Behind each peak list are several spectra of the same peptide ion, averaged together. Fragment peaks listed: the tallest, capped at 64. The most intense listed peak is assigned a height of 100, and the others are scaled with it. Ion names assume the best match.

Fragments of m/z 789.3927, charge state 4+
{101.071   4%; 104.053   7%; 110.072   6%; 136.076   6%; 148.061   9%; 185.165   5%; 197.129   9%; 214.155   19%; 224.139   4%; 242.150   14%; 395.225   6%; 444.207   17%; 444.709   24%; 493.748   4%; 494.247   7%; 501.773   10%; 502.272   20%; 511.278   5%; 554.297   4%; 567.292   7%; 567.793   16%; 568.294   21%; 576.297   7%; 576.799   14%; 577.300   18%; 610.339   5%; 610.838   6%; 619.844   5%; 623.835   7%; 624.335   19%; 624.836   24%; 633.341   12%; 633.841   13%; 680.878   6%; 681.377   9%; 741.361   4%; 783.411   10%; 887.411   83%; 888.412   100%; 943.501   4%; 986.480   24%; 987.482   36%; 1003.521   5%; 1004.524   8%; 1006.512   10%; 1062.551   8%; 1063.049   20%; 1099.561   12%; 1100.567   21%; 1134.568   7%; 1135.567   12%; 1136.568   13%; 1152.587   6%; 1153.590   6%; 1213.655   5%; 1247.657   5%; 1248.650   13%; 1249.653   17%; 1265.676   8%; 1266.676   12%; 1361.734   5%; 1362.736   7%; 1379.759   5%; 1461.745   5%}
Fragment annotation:
- 1136.57: y19-H2O(2+)
- 610.34: b11-H2O(2+)
- 610.84: b11-NH3(2+)
- 101.07: imm. Q
- 104.05: imm. M
- 110.07: imm. H
- 136.08: imm. Y
Peptide matches:
#1 RPLLC[Carbamidomethyl]APGKPM[Oxidation]LLGFSESSYQQFFHEV (prob. 60%)

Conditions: The sample material stems from Escherichia coli. Fragment ions were generated by HCD.